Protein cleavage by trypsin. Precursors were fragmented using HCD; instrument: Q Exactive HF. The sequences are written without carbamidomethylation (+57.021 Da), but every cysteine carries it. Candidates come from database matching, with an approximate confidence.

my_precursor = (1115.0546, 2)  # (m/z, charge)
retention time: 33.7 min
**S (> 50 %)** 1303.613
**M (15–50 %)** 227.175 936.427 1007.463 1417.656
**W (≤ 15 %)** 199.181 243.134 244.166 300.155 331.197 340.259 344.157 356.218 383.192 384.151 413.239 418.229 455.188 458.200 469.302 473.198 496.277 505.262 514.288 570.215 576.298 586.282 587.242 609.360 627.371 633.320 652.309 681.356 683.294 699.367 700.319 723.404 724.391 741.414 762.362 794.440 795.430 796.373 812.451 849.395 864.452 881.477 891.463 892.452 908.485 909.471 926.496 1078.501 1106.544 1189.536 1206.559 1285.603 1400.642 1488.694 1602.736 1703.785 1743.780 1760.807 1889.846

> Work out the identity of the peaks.
244.166 -> y2 +PK | 331.197 -> y3 +S | 418.229 -> y4 +S | 505.262 -> y5 +S | 576.298 -> y6 +A | 633.320 -> y7 +G | 762.362 -> y8 +E | 849.395 -> y9 +S | 936.427 -> y10 +S | 1007.463 -> y11 +A | 1078.501 -> y12 +A | 1206.559 -> y13 +Q | 1303.613 -> y14 +P | 652.309 -> y14++ | 1417.656 -> y15 +N | 1488.694 -> y16 +A | 1602.736 -> y17 +N | 1703.785 -> y18 +T | 1760.807 -> y19 +G | 1889.846 -> y20 +E | 227.175 -> b2 +LL | 340.259 -> b3 +I | 469.302 -> b4 +E | 627.371 -> b6 +GT | 741.414 -> b7 +N | 812.451 -> b8 +A | 926.496 -> b9 +N | 1189.536 -> y13-NH3 | 1285.603 -> y14-H2O | 700.319 -> y15-H2O++ | 1743.780 -> y19-NH3 | 609.360 -> b6-H2O | 723.404 -> b7-H2O | 724.391 -> b7-NH3 | 794.440 -> b8-H2O | 795.430 -> b8-NH3 | 908.485 -> b9-H2O | 909.471 -> b9-NH3 | 199.181 -> a2 | 1106.544 -> precursor-NH3++ | 243.134 -> IE internal | 300.155 -> IEG internal | 344.157 -> GTNA internal | 356.218 -> LIE internal | 413.239 -> LIEG internal

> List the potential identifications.
LLIEGTNANPQAASSEGASSSPK (99%)

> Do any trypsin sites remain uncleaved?
Missed sites: 0.

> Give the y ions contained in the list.
y2, y3, y4, y5, y6, y7, y8, y9, y10, y11, y12, y13, y14, y15, y16, y17, y18, y19 and y20.

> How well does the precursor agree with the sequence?
Calc. m/z 1115.0533, error +1.2 ppm.